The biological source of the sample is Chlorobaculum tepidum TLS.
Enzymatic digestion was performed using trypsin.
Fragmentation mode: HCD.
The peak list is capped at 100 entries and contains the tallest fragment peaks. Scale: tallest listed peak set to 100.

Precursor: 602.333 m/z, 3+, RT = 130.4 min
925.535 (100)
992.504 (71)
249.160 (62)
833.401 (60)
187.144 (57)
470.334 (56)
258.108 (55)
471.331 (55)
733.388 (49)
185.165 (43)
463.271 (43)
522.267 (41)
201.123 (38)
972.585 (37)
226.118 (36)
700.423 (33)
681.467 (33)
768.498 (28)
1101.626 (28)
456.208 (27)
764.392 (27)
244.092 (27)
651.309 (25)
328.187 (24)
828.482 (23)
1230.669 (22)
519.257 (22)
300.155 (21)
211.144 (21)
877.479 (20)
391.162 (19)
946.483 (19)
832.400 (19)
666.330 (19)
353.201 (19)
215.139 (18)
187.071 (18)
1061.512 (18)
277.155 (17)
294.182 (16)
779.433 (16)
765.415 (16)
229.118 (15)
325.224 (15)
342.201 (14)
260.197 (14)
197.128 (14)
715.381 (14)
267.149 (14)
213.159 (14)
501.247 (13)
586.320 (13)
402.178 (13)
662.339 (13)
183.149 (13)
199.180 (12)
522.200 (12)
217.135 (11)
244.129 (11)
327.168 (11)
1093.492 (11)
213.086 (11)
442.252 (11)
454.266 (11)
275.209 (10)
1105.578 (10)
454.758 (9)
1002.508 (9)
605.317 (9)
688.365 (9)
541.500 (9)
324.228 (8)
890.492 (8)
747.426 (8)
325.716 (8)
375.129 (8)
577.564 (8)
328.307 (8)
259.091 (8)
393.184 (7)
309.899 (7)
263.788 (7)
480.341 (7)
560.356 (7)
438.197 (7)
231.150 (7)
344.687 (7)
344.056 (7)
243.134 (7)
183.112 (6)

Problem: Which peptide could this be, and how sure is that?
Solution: TIKDQFFPQTEPLIK (confidence 99%)

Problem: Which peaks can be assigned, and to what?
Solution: y2 at 260.197, y3 2+ at 187.144, y4 at 470.334, y6 at 700.423, y7 at 828.482, y8 at 925.535, y8 2+ at 463.271, b2 at 215.139, b5 at 586.320, b6 at 733.388, b9 at 1105.578, y6-NH3 2+ at 342.201, y8-H2O 2+ at 454.266, y8-NH3 2+ at 454.758, b2-H2O at 197.128, b3-H2O at 325.224, b6-H2O at 715.381, b13-H2O 2+ at 764.392, internal-PLI at 324.228, internal-PQT at 327.168, internal-DQF at 391.162, internal-PQTE at 456.208, internal-KDQF at 519.257
Probable second peptide in the scan: YLGEIEEGFSPLPVKK [z=3] - y2 at 275.209, b2 at 277.155, y4 at 471.331, y6 at 681.467, y7 at 768.498, y9 at 972.585, y10 at 1101.626, y11 at 1230.669